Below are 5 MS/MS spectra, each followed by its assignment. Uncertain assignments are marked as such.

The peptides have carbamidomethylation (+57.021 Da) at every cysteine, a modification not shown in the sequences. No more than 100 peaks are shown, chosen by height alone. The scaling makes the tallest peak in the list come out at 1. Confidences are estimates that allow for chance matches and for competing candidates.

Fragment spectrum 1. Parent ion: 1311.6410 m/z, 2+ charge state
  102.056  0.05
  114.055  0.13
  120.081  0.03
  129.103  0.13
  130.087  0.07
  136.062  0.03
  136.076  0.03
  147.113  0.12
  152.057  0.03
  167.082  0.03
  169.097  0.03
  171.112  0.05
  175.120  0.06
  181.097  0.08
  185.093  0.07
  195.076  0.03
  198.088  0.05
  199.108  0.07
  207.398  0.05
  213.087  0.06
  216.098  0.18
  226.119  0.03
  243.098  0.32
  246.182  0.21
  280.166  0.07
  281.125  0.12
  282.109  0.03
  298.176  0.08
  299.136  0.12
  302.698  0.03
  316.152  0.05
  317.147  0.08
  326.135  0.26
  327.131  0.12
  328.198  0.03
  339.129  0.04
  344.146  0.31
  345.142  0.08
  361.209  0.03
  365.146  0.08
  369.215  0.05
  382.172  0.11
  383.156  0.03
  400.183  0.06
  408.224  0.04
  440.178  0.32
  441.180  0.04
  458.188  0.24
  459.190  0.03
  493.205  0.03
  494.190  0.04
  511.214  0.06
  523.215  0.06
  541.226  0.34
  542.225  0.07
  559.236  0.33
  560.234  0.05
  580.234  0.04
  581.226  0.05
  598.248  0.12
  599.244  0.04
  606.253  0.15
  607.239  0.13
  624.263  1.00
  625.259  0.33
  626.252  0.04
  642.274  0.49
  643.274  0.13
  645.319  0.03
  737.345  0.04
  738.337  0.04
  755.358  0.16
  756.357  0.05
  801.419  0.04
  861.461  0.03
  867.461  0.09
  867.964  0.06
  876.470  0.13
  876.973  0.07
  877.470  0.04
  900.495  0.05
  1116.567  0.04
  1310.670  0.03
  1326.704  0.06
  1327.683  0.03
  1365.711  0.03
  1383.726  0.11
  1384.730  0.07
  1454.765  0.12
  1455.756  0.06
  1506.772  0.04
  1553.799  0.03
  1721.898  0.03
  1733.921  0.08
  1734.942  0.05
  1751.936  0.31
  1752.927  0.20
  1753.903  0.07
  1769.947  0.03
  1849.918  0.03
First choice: (ac)-AETNTTIPTVAGPISEVRS(ph)SQDVK [55%]; alternatively (ac)-AETNTTIPTVAGPISEVRSS(ph)QDVK [45%]
Localization is not certain.
Fragment annotation for the leading candidate: b6-H2O = 642.274 | b5-H2O = 541.226 | b5 = 559.236 | b4-H2O = 440.178 | b2 = 243.098 | b3 = 344.146 | y17-H3PO4 = 1751.936 | b3-H2O = 326.135 | b4 = 458.188 | y2 = 246.182 | y17-H3PO4 13C = 1752.927 | int(TN) = 216.098 | b7-H2O = 755.358 | y17-H3PO4^2 = 876.470 | b6-H2O 13C = 643.274 | b1 = 114.055 | y1-H2O = 129.103 | int(TNT-H2O) = 299.136 | int(ETN-H2O) = 327.131 | y1 = 147.113 | y14-H3PO4 = 1454.765 | y13-H3PO4 = 1383.726 | int(PTV) = 298.176 | int(ETN) = 345.142 | int(PT-H2O) = 181.097 | int(TNT) = 317.147 | int(PT) = 199.108 | b5-H2O 13C = 542.225 | y1-NH3 = 130.087 | y13-H3PO4 13C = 1384.730 | y17-H3PO4^2 13C = 876.973 | int(PTV-H2O) = 280.166 | y12-H3PO4 = 1326.704 | y14-H3PO4 13C = 1455.756 | imm. E = 102.056 | a3 = 316.152 | b7-H2O 13C = 756.357 | int(VA) = 171.112 | b5 13C = 560.234 | y8-H3PO4 = 900.495 | int(PTVA) = 369.215 | int(TN-H2O) = 198.088 | y10-H3PO4 = 1116.567 | b4-H2O 13C = 441.180 | y7-H3PO4 = 801.419 | y17-H3PO4^2 13C2 = 877.470 | y17 = 1849.918 | y3 = 361.209 | int(AGP) = 226.119 | y6-H3PO4 = 645.319 | b4 13C = 459.190

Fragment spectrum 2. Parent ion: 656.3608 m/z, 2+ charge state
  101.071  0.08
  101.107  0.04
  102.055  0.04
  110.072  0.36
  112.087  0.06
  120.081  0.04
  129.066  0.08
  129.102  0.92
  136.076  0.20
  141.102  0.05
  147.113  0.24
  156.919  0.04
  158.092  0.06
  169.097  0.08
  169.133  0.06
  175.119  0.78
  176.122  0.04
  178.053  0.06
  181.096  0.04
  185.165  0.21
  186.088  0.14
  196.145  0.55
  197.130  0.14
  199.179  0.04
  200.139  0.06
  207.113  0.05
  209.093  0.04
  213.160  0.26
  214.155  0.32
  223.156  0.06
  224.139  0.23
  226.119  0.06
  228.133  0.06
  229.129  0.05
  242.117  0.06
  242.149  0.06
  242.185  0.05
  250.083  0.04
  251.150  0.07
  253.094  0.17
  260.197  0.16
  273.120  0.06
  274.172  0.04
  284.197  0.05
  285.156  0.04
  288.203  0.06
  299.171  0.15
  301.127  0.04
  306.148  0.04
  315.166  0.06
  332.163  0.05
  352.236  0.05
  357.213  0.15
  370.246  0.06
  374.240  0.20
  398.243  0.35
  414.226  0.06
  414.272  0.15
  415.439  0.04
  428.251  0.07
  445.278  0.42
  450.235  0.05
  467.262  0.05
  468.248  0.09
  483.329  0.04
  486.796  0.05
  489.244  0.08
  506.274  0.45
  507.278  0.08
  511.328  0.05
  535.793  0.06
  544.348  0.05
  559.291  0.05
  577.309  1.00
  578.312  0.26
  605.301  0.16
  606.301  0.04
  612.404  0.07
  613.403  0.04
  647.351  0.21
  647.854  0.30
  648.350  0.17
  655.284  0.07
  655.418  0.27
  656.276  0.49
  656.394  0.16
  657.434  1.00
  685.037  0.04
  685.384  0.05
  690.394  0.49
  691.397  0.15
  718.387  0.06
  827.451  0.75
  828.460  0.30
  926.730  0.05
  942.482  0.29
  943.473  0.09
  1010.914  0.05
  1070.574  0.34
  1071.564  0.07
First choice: QIKDHIAPYAR [99%]
Formula: C59H94N18O16 | Calculated monoisotopic mass: 1310.7095 Da | Mass error: -1.9 ppm
Fragment annotation: y5 = 577.309 | y1 = 175.119 | y7 = 827.451 | y6 = 690.394 | y4 = 506.274 | imm. H = 110.072 | y9 = 1070.574 | a2 = 214.155 | prec-NH3^2 = 647.854 | y7 13C = 828.460 | y8 = 942.482 | y5 13C = 578.312 | b2-H2O = 224.139 | prec-H2O^2 = 647.351 | imm. Y = 136.076 | int(DH) = 253.094 | prec-NH3^2 13C = 648.350 | b5-NH3 = 605.301 | int(IKD) = 357.213 | y6 13C = 691.397 | b4-NH3 = 468.248 | y4-NH3 = 489.244 | a1 = 101.071 | int(AP) = 169.097 | y4 13C = 507.278 | int(HI) = 251.150 | y7^2 = 414.226 | b6-NH3 = 718.387 | imm. R-NH3 = 112.087 | b2 = 242.149 | int(HI-CO) = 223.156 | y1-NH3 = 158.092 | y9^2 = 535.793 | b3 = 370.246 | int(APY) = 332.163 | y2-NH3 = 229.129 | b4-H2O = 467.262 | int(AP-CO) = 141.102 | b3-H2O = 352.236 | int(IK) = 242.185 | b5-NH3 13C = 606.301 | y1 13C = 176.122 | imm. K = 101.107

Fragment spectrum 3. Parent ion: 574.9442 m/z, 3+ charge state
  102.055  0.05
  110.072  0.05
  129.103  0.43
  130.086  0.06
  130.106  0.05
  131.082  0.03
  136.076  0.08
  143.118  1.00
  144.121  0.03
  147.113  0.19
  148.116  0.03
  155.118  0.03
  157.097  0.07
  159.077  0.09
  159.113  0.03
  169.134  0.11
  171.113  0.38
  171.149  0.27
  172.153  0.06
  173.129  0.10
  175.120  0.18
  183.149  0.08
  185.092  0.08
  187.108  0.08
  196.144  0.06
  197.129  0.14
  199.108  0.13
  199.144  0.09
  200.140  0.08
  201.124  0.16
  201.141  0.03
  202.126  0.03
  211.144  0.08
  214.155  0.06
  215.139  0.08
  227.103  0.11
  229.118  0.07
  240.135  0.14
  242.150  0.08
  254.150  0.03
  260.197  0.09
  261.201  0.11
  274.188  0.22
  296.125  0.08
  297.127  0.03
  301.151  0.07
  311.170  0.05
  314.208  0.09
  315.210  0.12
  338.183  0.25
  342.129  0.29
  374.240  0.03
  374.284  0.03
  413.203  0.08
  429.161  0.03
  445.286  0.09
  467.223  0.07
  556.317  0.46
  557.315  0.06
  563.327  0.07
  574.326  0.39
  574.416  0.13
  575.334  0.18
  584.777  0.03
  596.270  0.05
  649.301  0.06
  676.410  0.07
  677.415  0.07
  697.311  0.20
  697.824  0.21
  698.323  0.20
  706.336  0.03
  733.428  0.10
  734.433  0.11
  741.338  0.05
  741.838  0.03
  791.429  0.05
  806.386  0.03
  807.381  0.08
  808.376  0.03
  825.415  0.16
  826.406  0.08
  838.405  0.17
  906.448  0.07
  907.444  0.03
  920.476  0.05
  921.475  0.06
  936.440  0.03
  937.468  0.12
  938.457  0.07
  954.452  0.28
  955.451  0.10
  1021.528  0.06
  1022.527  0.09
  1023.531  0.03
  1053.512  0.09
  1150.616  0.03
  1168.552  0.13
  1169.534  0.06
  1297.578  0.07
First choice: GLASPEDVEKTEEYR [99%]
Formula: C73H115N19O29 | Calculated monoisotopic mass: 1721.8108 Da | Mass error: -0.0 ppm
Fragment annotation: a2 = 143.118 | b2 = 171.113 | int(PED) = 342.129 | y7 = 954.452 | y2 = 338.183 | y11^2 = 697.824 | y11^2 13C = 698.323 | y5 = 697.311 | y1 = 175.120 | y6 = 825.415 | y9 = 1168.552 | y7 13C = 955.451 | y8 = 1053.512 | b3 = 242.150 | y6^2 = 413.203 | imm. Y = 136.076 | y3 = 467.223 | y10 = 1297.578 | y10^2 = 649.301 | a3 = 214.155 | y12^2 = 741.338 | imm. E = 102.055 | b4-H2O = 311.170 | y4 = 596.270 | int(SPED) = 429.161 | y12^2 13C = 741.838 | y7-H2O = 936.440 | a2 13C = 144.121 | y9^2 = 584.777

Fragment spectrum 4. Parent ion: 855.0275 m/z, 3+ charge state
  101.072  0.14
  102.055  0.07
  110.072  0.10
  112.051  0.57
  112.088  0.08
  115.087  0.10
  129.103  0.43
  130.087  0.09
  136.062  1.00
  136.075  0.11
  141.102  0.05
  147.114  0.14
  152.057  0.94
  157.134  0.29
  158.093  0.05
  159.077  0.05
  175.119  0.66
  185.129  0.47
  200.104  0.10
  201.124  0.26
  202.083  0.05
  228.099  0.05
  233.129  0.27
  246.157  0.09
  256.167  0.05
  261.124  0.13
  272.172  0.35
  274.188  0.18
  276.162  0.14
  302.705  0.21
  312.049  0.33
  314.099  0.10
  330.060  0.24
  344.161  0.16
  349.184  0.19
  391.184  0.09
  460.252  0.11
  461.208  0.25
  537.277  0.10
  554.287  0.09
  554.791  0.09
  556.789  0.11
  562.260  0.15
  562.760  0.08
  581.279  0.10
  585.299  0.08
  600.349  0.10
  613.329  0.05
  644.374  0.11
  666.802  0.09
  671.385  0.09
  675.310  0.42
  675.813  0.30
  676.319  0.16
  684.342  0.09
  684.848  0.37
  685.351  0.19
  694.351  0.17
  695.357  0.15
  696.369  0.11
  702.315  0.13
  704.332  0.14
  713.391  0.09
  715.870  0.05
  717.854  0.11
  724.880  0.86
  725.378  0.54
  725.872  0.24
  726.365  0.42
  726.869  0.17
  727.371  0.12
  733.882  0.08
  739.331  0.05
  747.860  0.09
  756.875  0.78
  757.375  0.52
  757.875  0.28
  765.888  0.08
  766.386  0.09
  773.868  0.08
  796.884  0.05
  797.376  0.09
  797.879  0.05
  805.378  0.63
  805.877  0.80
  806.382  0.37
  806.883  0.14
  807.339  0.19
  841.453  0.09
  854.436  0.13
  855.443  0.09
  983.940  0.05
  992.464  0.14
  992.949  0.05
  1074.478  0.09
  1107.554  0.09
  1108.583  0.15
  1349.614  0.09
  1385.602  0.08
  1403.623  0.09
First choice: LAAQGGSARS(ph)T(ph)PQLDMDKDGNDR [70%]; alternatively LAAQGGS(ph)ARST(ph)PQLDMDKDGNDR [10%]
Localization is not certain.
Fragment annotation for the leading candidate: y1 = 175.119 | b2 = 185.129 | a2 = 157.134 | y4 = 461.208 | b15^2 = 807.339 | y6 = 704.332 | imm. Q = 101.072 | y12^2 = 702.315 | y12 = 1403.623 | b7 = 585.299 | imm. R-NH3 = 112.088 | y12-H2O = 1385.602 | b3 = 256.167 | y1-NH3 = 158.093

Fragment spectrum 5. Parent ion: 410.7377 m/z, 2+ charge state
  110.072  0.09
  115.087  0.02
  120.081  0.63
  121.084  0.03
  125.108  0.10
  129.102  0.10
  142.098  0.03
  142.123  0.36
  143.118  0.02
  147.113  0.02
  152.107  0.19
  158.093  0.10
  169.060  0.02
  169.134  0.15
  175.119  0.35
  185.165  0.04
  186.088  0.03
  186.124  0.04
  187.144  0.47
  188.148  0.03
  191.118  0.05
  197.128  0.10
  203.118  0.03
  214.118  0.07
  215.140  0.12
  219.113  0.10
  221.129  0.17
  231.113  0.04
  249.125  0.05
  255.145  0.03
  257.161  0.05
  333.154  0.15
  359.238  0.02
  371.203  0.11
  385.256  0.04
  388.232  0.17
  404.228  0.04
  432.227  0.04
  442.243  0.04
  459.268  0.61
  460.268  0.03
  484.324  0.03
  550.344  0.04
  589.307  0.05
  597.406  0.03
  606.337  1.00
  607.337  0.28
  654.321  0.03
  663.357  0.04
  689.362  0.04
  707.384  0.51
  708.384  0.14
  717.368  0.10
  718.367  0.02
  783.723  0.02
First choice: LTFANVR [99%]
Formula: C37H61N11O10 | Calculated monoisotopic mass: 819.4603 Da | Mass error: +0.7 ppm
Fragment annotation: y5 = 606.337 | imm. F = 120.081 | y4 = 459.268 | y6 = 707.384 | a2 = 187.144 | y1 = 175.119 | y5 13C = 607.337 | y3 = 388.232 | int(TF-CO) = 221.129 | int(FAN) = 333.154 | y6 13C = 708.384 | b2 = 215.140 | y3-NH3 = 371.203 | b2-H2O = 197.128 | y1-NH3 = 158.093 | int(FA) = 219.113 | int(NV) = 214.118 | int(FA-CO) = 191.118 | int(TF) = 249.125 | y5-NH3 = 589.307 | y2-NH3 = 257.161 | int(NV-CO) = 186.124 | int(TF-H2O) = 231.113 | int(FANV) = 432.227 | y4-NH3 = 442.243 | y4 13C = 460.268 | int(AN) = 186.088 | imm. F 13C = 121.084 | a2 13C = 188.148

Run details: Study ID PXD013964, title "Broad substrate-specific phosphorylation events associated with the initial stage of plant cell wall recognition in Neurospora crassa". Origin (species): Neurospora crassa. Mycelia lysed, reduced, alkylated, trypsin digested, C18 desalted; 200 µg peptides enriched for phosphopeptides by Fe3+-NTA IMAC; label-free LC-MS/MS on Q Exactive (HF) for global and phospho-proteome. Enzyme: trypsin.